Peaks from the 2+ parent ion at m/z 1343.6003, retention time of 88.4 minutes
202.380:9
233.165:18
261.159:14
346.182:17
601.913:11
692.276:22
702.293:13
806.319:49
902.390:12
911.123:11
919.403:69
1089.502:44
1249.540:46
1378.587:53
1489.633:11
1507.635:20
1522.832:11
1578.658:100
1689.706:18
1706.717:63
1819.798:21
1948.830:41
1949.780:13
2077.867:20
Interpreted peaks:
mz,ion
233.165,a(2)
261.159,b(2)
346.182,y(3)
692.276,y(6)
806.319,y(7)
919.403,y(8)
1089.502,y(10)
1249.540,y(11)
1378.587,y(12)
1507.635,y(13)
1578.658,y(14)
1706.717,y(15)
1819.798,y(16)
1948.830,y(17)
2077.867,y(18)
Call: FLNSFEELQAEEC(+57.02)GILNGC(+57.02)ENGR [99%]
Mods: carbamidomethylation on C13 and carbamidomethylation on C19 | Molecular formula: C112H172N32O41S2 | Mass error: +2.3 ppm | Backbone bonds with an ion: 14 of 22 | Measured neutral mass: 2685.186 Da

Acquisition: The sample derives from Homo sapiens. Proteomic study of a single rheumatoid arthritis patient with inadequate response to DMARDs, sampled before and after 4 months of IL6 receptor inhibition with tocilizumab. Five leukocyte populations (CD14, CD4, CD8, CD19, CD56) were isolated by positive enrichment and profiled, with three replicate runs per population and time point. Experimental condition: clinical group: rheumatoid arthritis; material: CD56+ NK cells; method: LC-MS/MS Q Exactive. Protease for the digest: trypsin. Precursor fragmentation: HCD.